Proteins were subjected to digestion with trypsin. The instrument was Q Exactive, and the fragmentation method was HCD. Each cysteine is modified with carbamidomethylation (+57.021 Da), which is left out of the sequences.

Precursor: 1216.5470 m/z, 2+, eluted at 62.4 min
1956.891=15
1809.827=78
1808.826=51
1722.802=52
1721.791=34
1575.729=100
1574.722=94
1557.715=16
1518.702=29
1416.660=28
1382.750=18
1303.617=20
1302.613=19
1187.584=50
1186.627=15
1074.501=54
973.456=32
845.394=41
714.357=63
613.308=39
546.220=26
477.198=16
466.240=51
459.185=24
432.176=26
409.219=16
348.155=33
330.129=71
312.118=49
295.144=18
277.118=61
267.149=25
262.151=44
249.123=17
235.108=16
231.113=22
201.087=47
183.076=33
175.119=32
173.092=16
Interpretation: EAEFFSFGTNDLTQMTFGFSR (high)
Modifications: none
Formula: C110H154N26O35S
Monoisotopic mass: 2431.0791 Da
Precursor error: +0.2 ppm
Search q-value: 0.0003
Neutral mass: 2431.079 Da
Residues whose order the peaks leave open: E1-A2, G8-T9
Peak identities:
* 175.119 = y1
* 262.151 = y2
* 409.219 = y3
* 466.240 = y4
* 613.308 = y5
* 714.357 = y6
* 845.394 = y7
* 973.456 = y8
* 1074.501 = y9
* 1187.584 = y10
* 1302.613 = y11
* 1416.660 = y12
* 1574.722 = y14
* 1721.791 = y15
* 1808.826 = y16
* 201.087 = b2
* 330.129 = b3
* 477.198 = b4
* 183.076 = b2-H2O
* 312.118 = b3-H2O
* 459.185 = b4-H2O
* 173.092 = a2
* 231.113 = internal TF-H2O
* 235.108 = internal FS
* 249.123 = internal TF
* 267.149 = internal FF-CO
* 277.118 = internal EF
* 295.144 = internal FF
* 348.155 = internal AEF
* 1303.617 = y11 13C
* 1575.729 = y14 13C
* 1722.802 = y15 13C
* 1809.827 = y16 13C